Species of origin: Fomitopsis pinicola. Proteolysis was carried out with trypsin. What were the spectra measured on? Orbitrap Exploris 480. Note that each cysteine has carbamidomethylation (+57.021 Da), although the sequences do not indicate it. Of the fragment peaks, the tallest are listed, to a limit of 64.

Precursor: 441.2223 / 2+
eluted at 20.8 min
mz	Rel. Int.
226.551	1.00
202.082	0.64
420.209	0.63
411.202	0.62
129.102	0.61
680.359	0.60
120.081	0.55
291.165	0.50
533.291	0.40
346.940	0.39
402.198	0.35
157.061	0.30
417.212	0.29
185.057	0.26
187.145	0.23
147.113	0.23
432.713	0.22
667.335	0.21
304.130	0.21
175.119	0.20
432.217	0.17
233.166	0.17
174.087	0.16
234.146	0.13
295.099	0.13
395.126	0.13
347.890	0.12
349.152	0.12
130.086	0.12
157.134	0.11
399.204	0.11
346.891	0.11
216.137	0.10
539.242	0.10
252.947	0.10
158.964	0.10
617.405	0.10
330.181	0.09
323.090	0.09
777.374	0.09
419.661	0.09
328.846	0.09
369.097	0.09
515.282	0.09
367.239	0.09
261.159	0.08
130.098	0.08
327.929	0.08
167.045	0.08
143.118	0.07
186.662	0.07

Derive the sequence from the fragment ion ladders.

The neutral mass is 880.430 Da for the 2+ precursor at m/z 441.2223.

The y series is read from the C-terminus and starts from water plus a proton (19.018):
y1 147.113: +128.095 = K
y2 234.146: +87.033 = S
y3 291.165: +57.019 = G
y4 420.209: +129.044 = E
y5 533.291: +113.082 = L/I
y6 680.359: +147.068 = F
Difference between MH+ and the last y ion: 201.08 = a gap that fits N + S (order open)

b series (read from the N-terminus; start 1.007, a proton):
b2 202.082: +201.075 = a gap that fits N + S (order open)
b3 349.152: +147.070 = F

From these steps alone: <201.075>FLEGSK. L = Leu or Ile.

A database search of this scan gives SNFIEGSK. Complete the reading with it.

The gap of 201.075 is SN, calculated 201.075.
The whole peptide comes to 880.429 Da, against 880.430 measured.

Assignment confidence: almost certain
Annotated peaks: 147.113 y1; 234.146 y2; 291.165 y3; 420.209 y4; 533.291 y5; 680.359 y6; 202.082 b2; 349.152 b3; 129.102 y1-18; 130.086 y1-17; 216.137 y2-18; 402.198 y4-18; 515.282 y5-18; 777.374 y7-17; 185.057 b2-17; 174.087 a2; 432.217 precursor-18^2; 432.713 precursor-17^2; 233.166 internal FI-28; 261.159 internal FI; 120.081 immonium F